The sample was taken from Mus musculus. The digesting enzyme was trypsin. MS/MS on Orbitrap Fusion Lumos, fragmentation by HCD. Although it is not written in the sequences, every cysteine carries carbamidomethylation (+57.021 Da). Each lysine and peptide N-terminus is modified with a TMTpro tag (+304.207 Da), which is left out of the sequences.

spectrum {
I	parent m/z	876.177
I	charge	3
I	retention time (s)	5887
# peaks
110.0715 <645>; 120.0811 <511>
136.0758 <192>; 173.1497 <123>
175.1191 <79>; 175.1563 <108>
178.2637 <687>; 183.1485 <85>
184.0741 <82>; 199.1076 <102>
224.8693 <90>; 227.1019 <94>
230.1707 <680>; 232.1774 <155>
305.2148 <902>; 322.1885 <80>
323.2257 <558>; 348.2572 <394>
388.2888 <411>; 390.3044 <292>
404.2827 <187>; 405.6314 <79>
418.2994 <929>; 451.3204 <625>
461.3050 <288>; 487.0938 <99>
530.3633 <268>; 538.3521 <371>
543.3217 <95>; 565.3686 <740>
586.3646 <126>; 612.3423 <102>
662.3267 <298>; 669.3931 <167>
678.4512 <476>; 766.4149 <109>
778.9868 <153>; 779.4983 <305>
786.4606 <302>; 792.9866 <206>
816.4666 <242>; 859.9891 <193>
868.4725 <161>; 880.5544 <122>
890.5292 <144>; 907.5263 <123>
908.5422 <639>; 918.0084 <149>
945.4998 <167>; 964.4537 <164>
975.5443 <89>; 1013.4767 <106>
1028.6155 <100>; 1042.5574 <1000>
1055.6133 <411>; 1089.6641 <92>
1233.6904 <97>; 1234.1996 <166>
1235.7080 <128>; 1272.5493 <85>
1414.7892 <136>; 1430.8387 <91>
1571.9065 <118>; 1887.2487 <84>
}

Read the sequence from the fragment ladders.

The precursor appears at m/z 876.177 with charge 3+; its neutral mass is 2625.509 Da.

From a start of water plus a proton (19.018), the y ions read from the C-terminal end:
y1 451.3204: +432.3026 = K(+304.21)
y2 538.3521: +87.0317 = S
y3 669.3931: +131.0410 = M
y4 816.4666: +147.0735 = F
y5 945.4998: +129.0332 = E
y6 1042.5574: +97.0576 = P
y8 1571.9065: +529.3491 = perhaps K(+304.21) + P (order unknown)
MH+ minus the last y ion: 1054.61 = a gap that this step does not resolve

Series: b; read from: N-terminus; start: a proton (1.007):
b1 418.2994: +417.2921 = L/I with the terminal +304.21
b2 565.3686: +147.0692 = F
b3 678.4512: +113.0826 = L/I
b4 779.4983: +101.0471 = T
b5 908.5422: +129.0439 = E
b6 1055.6133: +147.0711 = F

These steps get as far as LFLTEF<529.3491>PEFMSK, leaving the gaps open. L = Leu or Ile.

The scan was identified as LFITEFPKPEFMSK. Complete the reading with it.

The gap of 529.3491 is PK(+304.21), calculated 529.355.
The peptide's calculated mass is 2625.506 Da.

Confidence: 0.99
Marked peaks:
F immonium 120.0811
internal PE-CO 199.1076
internal PE 227.1019
whole tag 305.2148
a1 390.3044
b1 418.2994
y1 451.3204
internal PK 530.3633
y2 538.3521
b2 565.3686
y3 669.3931
b3 678.4512
b4 779.4983
y8++ 786.4606
b8++ 792.9866
y4 816.4666
y9++ 859.9891
b5-H2O 890.5292
b5 908.5422
y5 945.4998
y6 1042.5574
b6 1055.6133
y8 1571.9065